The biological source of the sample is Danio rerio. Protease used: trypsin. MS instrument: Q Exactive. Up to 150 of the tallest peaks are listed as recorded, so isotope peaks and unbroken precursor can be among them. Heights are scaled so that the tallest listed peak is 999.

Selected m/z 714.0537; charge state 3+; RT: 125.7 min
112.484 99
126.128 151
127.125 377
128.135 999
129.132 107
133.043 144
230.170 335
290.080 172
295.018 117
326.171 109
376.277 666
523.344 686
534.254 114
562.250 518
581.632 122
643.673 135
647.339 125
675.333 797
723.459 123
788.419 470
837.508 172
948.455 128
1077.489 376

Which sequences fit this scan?
* [TMT6plex]-DGC[Carbamidomethyl]ILC[Carbamidomethyl]ELINSLFK[TMT6plex] (confidence 0.99)

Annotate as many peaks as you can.
126.13 [tag reporter] | 127.13 [tag reporter] | 128.14 [tag reporter] | 129.13 [tag reporter] | 133.04 [C(cam) immonium] | 230.17 [intact tag] | 290.08 [internal C[Carbamidomethyl]E] | 376.28 [y1] | 523.34 [y2] | 534.25 [a3] | 562.25 [b3] | 647.34 [a4] | 675.33 [b4] | 723.46 [y4] | 788.42 [b5] | 837.51 [y5] | 948.46 [b6] | 1077.49 [b7]

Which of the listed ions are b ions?
b3, b4, b5, b6 and b7.

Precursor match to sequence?
The theoretical m/z is 714.0564, which gives an error of -3.8 ppm.

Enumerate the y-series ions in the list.
y1, y2, y4 and y5.

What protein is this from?
Transgelin (tagln2, Q6TGT5), residues 58 to 71.